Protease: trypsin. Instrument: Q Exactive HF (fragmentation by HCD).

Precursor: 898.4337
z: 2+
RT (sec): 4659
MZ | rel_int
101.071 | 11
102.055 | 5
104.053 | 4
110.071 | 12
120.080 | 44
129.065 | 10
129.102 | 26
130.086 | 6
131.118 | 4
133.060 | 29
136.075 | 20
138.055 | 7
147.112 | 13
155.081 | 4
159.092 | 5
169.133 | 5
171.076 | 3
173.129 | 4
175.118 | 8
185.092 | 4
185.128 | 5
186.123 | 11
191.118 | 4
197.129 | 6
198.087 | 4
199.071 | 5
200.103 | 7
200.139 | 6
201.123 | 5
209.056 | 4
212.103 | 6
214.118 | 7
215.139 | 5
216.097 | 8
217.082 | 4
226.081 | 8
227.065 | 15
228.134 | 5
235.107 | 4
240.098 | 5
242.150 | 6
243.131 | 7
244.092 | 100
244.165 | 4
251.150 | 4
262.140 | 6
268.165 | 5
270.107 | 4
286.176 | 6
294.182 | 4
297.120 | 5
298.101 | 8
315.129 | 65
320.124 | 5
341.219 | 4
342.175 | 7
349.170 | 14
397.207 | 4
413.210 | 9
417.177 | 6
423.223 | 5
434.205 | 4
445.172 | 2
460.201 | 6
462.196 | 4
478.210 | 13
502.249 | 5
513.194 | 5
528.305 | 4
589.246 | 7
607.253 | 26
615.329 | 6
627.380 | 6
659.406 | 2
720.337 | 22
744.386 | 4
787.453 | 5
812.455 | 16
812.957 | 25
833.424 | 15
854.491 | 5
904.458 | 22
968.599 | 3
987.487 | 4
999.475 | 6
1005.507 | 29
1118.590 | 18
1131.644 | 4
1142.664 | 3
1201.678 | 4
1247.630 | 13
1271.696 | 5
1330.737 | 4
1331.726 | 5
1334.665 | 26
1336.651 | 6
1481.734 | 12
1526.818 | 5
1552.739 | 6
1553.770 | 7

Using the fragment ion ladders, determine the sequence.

Precursor at m/z 898.4337 and 2+, hence neutral mass 1794.853 Da.

y ions, from the C-terminus, starting at water plus a proton (19.018):
y1 147.112: +128.094 = K
y2 262.140: +115.028 = D
y3 349.170: +87.030 = S
y4 478.210: +129.040 = E
y5 607.253: +129.043 = E
y6 720.337: +113.084 = L/I
y7 833.424: +113.087 = L/I
y8 904.458: +71.034 = A
y9 1005.507: +101.049 = T
y10 1118.590: +113.083 = L/I
y11 1247.630: +129.040 = E
y12 1334.665: +87.035 = S
y13 1481.734: +147.069 = F
Last y ion to MH+: 314.13 = possibly Q + W (order not shown)

b-ion series, N-terminus onward, starting at 1.007 (a proton):
b2 244.092: +243.085 = possibly D + Q, or E + N, or G + W (order not shown)
b3 315.129: +71.037 = A
b4 462.196: +147.067 = F

So far the sequence reads [gap 243.085]AFSELTALLEESDK, with masses in place of the unread parts. I and L are not distinguished.

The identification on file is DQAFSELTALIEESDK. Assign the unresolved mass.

243.085: DQ, 243.086 by calculation
Peptide mass: 1794.852 Da (calculated).

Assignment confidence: very high
Fragment assignments:
- 101.071: immonium Q
- 102.055: immonium E
- 120.080: immonium F
- 129.102: y1-H2O
- 130.086: y1-NH3
- 147.112: y1
- 185.128: AL internal
- 197.129: LT-H2O internal
- 199.071: SE-H2O internal
- 200.103: QA internal
- 215.139: LT internal
- 216.097: a2
- 217.082: SE internal
- 226.081: b2-H2O
- 227.065: b2-NH3
- 235.107: FS internal
- 243.131: EL internal
- 244.092: b2
- 262.140: y2
- 268.165: LTA-H2O internal
- 286.176: LTA internal
- 297.120: b3-H2O
- 298.101: b3-NH3
- 315.129: b3
- 349.170: y3
- 445.172: b4-NH3
- 460.201: y4-H2O
- 462.196: b4
- 478.210: y4
- 589.246: y5-H2O
- 607.253: y5
- 720.337: y6
- 833.424: y7
- 904.458: y8
- 987.487: y9-H2O
- 1005.507: y9
- 1118.590: y10
- 1247.630: y11
- 1334.665: y12
- 1481.734: y13